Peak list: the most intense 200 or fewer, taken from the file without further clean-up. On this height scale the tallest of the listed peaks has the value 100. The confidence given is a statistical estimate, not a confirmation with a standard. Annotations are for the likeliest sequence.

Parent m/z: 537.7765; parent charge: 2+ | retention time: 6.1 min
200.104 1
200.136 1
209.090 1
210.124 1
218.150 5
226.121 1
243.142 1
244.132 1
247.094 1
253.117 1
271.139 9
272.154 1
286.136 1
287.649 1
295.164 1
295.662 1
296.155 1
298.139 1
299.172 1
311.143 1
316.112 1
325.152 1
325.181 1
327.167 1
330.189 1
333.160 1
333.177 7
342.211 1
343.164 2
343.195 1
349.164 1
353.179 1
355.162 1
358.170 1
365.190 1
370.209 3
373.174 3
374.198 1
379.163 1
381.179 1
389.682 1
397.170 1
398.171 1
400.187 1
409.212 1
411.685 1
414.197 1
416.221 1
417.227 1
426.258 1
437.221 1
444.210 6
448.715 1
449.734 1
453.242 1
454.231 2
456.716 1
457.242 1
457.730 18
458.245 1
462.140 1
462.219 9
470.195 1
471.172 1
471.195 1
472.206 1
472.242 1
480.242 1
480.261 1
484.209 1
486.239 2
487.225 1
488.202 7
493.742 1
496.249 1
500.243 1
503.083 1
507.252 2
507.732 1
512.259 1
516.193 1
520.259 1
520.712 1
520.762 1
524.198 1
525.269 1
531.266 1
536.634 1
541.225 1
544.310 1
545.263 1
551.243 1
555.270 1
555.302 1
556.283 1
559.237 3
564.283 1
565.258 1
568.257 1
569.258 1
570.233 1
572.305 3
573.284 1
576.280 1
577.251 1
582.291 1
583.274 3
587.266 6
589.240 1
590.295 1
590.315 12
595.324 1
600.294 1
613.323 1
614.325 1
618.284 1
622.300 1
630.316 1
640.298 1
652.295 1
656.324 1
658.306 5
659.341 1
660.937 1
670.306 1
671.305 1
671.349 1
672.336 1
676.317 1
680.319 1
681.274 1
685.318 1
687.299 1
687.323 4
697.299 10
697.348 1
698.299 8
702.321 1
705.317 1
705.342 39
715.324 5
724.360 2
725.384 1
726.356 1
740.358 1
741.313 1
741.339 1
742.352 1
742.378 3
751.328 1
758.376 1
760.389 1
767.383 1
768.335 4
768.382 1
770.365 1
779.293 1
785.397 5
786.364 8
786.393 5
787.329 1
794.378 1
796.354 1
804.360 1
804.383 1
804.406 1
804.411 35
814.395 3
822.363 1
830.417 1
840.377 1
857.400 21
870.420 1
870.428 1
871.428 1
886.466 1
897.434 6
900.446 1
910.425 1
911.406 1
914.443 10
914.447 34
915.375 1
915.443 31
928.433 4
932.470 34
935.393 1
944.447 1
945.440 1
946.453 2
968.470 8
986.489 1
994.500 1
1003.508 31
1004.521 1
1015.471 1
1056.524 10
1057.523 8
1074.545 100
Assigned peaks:
y2 +AK	218.150
y3 +D	333.177
y4 +E	462.219
y5 +K	590.315
y5(2+)	295.662
y6 +D	705.342
y7 +V	804.411
y8 +Q	932.470
y9 +A	1003.508
b3 +AAQ	271.139
b4 +V	370.209
b7 +DKE	742.378
b8 +D	857.400
b9 +A	928.433
y4-18	444.210
y5-18	572.305
y5-17	573.284
y7-18	786.393
y8-17	915.443
y8-18(2+)	457.730
y9-17(2+)	493.742
b6-18	595.324
b7-18	724.360
b8-17	840.377
b9-18	910.425
b9-17	911.406
a3	243.142
a4	342.211
a9	900.446
precursor	1074.545
internal AQ	200.104
internal AQV	299.172
internal EDA	316.112
internal QVD	343.164
internal DKE-18	355.162
internal DKE	373.174
internal AQVD	414.197
internal VDKE	472.242
internal DKED	488.202
Top candidate: AAQVDKEDAK
Assignment confidence: confident, 99%
Modified residues: none
Elemental formula: C44H75N13O18
Calculated mass: 1073.5353 Da
Precursor mass error: +2.9 ppm
Backbone bonds with an ion: 9 of 9
From protein: Ribosome-binding ATPase YchF (ychF, A0A0H3C709)
Protein's organism: Caulobacter vibrioides
Stretches of unproven order: none

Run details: Source species: Caulobacter vibrioides NA1000. Experimental condition: strain: NA1000; material: whole cells. Digestion protease: trypsin. Data were collected on timsTOF Pro.